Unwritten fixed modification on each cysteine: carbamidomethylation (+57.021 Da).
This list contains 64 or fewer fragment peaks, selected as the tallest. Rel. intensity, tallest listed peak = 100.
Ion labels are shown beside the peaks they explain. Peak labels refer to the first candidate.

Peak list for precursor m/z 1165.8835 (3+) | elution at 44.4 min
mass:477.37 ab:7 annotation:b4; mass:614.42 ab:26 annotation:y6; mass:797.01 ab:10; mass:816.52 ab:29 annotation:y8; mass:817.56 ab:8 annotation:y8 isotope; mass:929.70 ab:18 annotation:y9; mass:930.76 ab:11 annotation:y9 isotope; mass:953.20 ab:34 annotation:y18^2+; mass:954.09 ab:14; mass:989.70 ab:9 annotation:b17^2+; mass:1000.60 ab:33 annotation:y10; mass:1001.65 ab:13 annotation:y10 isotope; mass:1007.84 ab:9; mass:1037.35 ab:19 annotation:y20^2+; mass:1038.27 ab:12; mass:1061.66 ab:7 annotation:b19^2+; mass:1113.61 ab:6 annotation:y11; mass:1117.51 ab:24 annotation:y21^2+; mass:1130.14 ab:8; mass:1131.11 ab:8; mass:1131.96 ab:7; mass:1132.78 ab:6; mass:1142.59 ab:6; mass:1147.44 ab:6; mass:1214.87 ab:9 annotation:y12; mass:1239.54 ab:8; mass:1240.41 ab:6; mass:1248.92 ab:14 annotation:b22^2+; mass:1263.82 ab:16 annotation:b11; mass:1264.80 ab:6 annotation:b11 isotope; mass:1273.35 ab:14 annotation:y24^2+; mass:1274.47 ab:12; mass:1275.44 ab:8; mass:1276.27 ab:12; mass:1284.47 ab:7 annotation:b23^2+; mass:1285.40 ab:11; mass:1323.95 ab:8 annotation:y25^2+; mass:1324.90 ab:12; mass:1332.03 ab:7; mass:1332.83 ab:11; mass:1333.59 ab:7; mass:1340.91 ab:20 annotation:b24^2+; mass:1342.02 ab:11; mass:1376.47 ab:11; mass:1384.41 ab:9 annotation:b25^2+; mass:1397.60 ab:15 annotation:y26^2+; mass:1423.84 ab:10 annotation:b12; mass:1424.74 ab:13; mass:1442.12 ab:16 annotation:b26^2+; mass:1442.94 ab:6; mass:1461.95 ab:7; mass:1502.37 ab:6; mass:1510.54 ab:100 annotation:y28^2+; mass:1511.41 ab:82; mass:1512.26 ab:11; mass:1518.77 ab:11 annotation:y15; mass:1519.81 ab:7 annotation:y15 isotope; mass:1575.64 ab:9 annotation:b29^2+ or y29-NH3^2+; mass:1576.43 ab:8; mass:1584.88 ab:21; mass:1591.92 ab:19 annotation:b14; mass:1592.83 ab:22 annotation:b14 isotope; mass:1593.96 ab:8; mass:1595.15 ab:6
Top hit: TNNFPEFTGRVCPAPCEGSCTLAISDPAVSIK
Probability: 99%
Monoisotopic mass: 3494.6269 Da
Mass error: +0.5 ppm
Share of listed intensity explained: 60%
Bond coverage: 16 of 31
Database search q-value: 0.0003
Measured neutral mass: 3494.629 Da

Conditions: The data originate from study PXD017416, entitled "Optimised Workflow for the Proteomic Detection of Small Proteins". The analysed material came from Bacillus subtilis subsp. subtilis str. 168. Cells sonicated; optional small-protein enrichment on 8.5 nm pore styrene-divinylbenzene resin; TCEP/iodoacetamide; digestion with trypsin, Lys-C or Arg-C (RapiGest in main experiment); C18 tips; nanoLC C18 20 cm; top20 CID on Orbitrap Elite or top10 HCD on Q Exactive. Experimental condition: strain: 168 trp+; material: cells (intracellular proteins); extract: Lys-C digest; method: LTQ Orbitrap Elite, CID. The digest was prepared with trypsin. Which fragmentation method? CID. Fragment tolerance: 0.5 m/z.